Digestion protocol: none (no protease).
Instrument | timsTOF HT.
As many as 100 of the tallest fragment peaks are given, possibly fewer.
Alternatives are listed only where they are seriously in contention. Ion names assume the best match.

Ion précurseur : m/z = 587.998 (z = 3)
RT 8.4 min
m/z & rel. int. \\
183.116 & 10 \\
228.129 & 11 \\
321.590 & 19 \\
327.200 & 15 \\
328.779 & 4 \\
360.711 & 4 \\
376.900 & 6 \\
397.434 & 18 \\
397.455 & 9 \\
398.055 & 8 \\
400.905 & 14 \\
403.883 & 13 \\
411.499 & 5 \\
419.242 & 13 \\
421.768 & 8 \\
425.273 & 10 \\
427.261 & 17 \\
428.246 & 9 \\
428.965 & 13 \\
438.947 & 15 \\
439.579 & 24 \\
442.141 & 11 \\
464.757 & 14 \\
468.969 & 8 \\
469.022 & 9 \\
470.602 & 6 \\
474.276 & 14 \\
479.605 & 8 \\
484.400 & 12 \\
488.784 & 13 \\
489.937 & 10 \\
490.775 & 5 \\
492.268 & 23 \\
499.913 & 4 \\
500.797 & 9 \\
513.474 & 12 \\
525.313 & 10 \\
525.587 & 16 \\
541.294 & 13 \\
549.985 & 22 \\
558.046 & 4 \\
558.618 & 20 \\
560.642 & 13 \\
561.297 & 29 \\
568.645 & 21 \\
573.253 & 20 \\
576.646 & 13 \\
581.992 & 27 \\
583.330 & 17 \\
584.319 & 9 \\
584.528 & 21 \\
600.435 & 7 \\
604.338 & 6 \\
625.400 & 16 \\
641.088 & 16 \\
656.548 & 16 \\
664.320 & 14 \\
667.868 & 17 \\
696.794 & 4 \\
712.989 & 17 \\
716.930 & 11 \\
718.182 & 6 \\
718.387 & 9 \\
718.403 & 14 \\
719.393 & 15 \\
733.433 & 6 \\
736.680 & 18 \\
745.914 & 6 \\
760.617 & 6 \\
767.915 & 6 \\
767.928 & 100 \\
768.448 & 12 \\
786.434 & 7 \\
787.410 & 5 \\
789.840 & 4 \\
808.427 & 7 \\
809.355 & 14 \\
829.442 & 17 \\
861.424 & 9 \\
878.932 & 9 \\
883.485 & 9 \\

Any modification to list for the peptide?
No.

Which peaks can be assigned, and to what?
y5 = 474.28; y8 = 786.43; y9 = 883.49; y10++ = 490.78; y11++ = 541.29; y13++ = 667.87; y14++ = 718.39; y15++ = 767.93; y16+++ = 549.99; b3 = 327.20; b4 = 428.25; b5 = 525.31; b9++ = 488.78; precursor-H2O+++ = 581.99

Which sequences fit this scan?
NIVTPRTPPPSQGKGGR
Assignment confidence: firm